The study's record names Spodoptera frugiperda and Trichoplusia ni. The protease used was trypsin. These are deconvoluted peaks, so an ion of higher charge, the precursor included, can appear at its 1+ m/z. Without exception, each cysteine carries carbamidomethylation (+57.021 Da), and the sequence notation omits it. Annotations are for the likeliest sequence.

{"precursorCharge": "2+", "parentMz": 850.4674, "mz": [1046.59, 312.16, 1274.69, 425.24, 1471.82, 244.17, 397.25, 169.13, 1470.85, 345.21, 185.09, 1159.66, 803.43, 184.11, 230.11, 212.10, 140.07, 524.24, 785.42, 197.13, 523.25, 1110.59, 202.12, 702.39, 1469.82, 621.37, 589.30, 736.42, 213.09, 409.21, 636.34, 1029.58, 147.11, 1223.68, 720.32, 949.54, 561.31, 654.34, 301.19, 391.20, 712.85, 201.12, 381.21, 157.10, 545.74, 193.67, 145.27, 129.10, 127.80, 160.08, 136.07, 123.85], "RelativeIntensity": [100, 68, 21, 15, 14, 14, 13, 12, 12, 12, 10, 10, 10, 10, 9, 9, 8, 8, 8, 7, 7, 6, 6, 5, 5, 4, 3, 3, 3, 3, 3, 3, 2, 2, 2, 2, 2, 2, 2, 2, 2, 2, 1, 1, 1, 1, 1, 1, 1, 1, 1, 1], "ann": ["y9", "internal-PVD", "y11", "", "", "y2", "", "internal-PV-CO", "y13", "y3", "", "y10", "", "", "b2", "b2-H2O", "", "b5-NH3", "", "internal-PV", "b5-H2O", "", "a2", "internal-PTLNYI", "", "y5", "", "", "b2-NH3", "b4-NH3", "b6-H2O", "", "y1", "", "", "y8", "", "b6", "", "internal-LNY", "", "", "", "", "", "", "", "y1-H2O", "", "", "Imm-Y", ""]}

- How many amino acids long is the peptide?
  A total of 15 residues.

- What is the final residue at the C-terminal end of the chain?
  That is lysine (K).

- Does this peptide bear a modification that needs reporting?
  No.

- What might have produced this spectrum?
  QTPVDIPTLNYITPK
Certainty: 99%

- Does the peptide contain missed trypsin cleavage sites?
  There are none.

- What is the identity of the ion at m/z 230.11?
  The signal at m/z 230.11 corresponds to b2, namely the first 2 residues (QT), charge 1+.

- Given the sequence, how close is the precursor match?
  Taking 850.4669 as the calculated m/z, the error equals +0.6 ppm.